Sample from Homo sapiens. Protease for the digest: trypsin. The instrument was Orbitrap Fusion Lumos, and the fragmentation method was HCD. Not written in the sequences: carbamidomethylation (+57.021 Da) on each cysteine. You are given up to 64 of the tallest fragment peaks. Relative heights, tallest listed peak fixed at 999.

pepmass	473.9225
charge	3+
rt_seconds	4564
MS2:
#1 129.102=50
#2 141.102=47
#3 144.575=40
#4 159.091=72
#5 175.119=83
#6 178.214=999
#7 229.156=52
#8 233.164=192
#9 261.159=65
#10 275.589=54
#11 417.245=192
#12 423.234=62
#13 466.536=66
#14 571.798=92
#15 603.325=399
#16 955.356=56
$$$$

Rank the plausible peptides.
FLQWK(gg)WLER
Posterior probability: 99%
Lower-ranked matches: none close

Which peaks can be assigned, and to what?
603.325 [y4], 417.245 [y3], 233.164 [a2], 175.119 [y1], 159.091 [immonium W], 261.159 [b2], 423.234 [y5++]

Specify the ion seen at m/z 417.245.
What appears at m/z 417.245 is y3, namely the last 3 residues (LER), charge 1+.